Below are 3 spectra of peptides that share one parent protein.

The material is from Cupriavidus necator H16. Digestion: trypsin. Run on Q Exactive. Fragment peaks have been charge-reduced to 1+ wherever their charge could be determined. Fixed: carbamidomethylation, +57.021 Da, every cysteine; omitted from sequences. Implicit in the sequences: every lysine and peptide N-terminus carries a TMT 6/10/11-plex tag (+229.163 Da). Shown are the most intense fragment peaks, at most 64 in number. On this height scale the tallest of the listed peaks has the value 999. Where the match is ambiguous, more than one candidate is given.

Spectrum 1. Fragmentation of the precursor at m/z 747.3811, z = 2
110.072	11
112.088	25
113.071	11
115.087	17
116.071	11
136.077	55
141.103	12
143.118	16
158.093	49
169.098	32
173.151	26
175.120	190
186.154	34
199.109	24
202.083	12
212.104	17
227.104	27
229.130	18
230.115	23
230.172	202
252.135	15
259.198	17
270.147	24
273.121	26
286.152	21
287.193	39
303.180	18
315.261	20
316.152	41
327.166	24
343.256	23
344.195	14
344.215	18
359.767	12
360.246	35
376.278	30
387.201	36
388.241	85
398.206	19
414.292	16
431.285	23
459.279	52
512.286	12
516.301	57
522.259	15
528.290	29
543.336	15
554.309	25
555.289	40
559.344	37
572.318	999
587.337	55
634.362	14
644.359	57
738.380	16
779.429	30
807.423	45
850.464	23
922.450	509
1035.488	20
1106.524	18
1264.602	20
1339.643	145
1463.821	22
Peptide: GTAGAGYDPATGAR, probability 0.99
Fragment assignments:
y1: 175.120
y3: 303.180
y6: 572.318
y11: 1035.488
y12: 1106.524
b1: 287.193
b2: 388.241
b3: 459.279
b4: 516.301
b5: 587.337
b6: 644.359
b7: 807.423
b8: 922.450
y1-NH3: 158.093
y2-NH3: 229.130
y3-NH3: 286.152
y4-NH3: 387.201
y6-H2O: 554.309
y6-NH3: 555.289
a1: 259.198
a2: 360.246
a3: 431.285
a5: 559.344
a7: 779.429
precursor-H2O²⁺: 738.380
internal-PA-CO: 141.103
internal-PA: 169.098
internal-TAG-H2O: 212.104
internal-TAG: 230.115
internal-PAT-H2O: 252.135
internal-PAT: 270.147
internal-PATG: 327.166
internal-PATGA: 398.206
immonium R-NH3: 112.088
immonium Y: 136.077
cleaved tag: 230.172

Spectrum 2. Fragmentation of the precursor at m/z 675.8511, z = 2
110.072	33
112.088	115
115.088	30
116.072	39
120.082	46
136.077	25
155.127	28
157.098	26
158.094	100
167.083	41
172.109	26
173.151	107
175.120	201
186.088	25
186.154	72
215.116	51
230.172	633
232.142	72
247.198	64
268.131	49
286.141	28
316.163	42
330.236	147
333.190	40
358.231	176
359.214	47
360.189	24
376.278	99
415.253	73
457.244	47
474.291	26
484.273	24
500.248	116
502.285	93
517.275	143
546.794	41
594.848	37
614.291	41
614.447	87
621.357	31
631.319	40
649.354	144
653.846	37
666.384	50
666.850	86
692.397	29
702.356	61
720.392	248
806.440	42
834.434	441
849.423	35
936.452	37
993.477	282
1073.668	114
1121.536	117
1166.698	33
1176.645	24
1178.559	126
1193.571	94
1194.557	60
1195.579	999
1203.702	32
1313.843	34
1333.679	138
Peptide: QGSFANPSTGR, probability 0.99
Fragment assignments:
y1: 175.120
y2: 232.142
y3: 333.190
y5: 517.275
y6: 631.319
y6²⁺: 316.163
y7: 702.356
y8: 849.423
y9: 936.452
y10: 993.477
b1: 358.231
b2: 415.253
b3: 502.285
b4: 649.354
b5: 720.392
b6: 834.434
y1-NH3: 158.094
y2-NH3: 215.116
y5-NH3: 500.248
y6-NH3: 614.291
b3-H2O: 484.273
a1: 330.236
a3: 474.291
a4: 621.357
a5: 692.397
a6: 806.440
precursor-H2O²⁺: 666.850
internal-AN: 186.088
internal-PST-H2O: 268.131
internal-PST: 286.141
immonium R-NH3: 112.088
immonium F: 120.082
cleaved tag: 230.172

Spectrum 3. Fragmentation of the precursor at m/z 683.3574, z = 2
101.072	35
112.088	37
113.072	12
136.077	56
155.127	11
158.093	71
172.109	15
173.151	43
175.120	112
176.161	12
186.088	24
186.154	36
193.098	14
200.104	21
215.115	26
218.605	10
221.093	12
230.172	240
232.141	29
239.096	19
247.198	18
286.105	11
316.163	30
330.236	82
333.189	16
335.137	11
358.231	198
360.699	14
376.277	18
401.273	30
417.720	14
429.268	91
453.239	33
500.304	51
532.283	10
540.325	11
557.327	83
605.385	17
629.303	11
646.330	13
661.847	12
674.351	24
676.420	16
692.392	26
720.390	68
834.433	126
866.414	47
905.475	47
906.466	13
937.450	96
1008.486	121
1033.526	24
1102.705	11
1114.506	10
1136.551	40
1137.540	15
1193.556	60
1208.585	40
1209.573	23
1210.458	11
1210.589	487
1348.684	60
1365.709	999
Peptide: QAAGYNAQTGR, probability 0.99
Fragment assignments:
y1: 175.120
y2: 232.141
y3: 333.189
y5: 532.283
y6: 646.330
y8: 866.414
y9: 937.450
y10: 1008.486
b1: 358.231
b2: 429.268
b3: 500.304
b4: 557.327
b5: 720.390
b6: 834.433
b7: 905.475
b8: 1033.526
y1-NH3: 158.093
y2-NH3: 215.115
y3-NH3: 316.163
y6-NH3: 629.303
a1: 330.236
a2: 401.273
a5: 692.392
precursor-H2O²⁺: 674.351
precursor: 1365.709
internal-AAG: 200.104
internal-GYN: 335.137
immonium Q: 101.072
immonium R-NH3: 112.088
immonium Y: 136.077
cleaved tag: 230.172

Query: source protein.
Carbohydrate-binding family V/XII (H16_A3358, Q0K6E4).

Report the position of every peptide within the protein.
GTAGAGYDPATGAR (596-609), QGSFANPSTGR (630-640), QAAGYNAQTGR (662-672).

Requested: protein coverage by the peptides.
5%, that is 36 of 798 residues.